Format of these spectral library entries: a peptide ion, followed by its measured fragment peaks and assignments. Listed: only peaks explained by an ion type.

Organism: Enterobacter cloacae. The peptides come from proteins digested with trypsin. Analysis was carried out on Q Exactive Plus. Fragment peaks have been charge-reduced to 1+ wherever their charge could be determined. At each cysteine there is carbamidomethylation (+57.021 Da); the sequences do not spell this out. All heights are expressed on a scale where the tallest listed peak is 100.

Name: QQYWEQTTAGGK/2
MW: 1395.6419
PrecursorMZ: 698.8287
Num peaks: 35
101.0717 15 a1+
129.0665 23 internal AG
129.1027 25 y1-H2O+
130.0871 5 y1-NH3+
136.0762 72 imm. Y
147.1131 16 y1+
159.0921 54 imm. W
204.1349 13 y2+
212.1037 10 internal QT-H2O
230.1141 4 internal QT
239.1145 34 b2-H2O+
240.0984 38 b2-NH3+
257.1249 24 b2+
261.1567 43 y3+
316.1297 9 internal WE
322.1554 13 internal YW-CO
332.1939 32 y4+
350.1490 11 internal YW
402.1751 11 b3-H2O+
403.1603 16 b3-NH3+
420.1889 9 b3+
433.2417 21 y5+
479.1931 4 internal YWE
534.2902 43 y6+
589.2445 15 b4-NH3+
625.7938 6 y11-H2O++
644.3336 4 y7-H2O+
645.3260 26 y7-NH3+
662.3478 39 y7+
717.2966 7 b5-H2O+
791.3901 100 y8+
845.3607 5 b6-H2O+
960.4440 10 y9-NH3+
977.4716 66 y9+
1140.5295 65 y10+
Match confidence: 99%

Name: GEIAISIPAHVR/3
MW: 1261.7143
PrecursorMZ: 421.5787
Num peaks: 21
102.0555 7 imm. E
110.0718 13 imm. H
157.1338 26 internal IA-CO
159.0766 17 a2+
173.1289 20 internal IS-CO
175.1193 20 y1+
183.1132 6 internal IS-H2O
185.1289 16 internal IA
187.0717 19 b2+
201.1239 10 internal IS
206.1262 2 y3++
272.1592 10 a3+
300.1561 6 b3+
346.7156 3 y6++
411.2459 3 y3+
482.2875 6 y4+
562.3116 3 y5-NH3+
579.3373 100 y5+
692.4199 6 y6+
779.4546 32 y7+
892.5318 2 y8+
Match confidence: 99%

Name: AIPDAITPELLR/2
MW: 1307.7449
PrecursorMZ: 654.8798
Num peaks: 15
102.0557 7 imm. E
157.1341 29 a2+
158.0929 5 y1-NH3+
175.1196 30 y1+
185.1290 11 b2+
284.1247 66 internal PDA
369.2147 26 a4+
397.2107 19 b4+
498.2587 9 internal PDAIT
627.3842 75 y5+
728.4321 100 y6+
841.5197 35 y7+
912.5568 47 y8+
1027.5802 41 y9+
1124.6357 93 y10+
Match confidence: 99%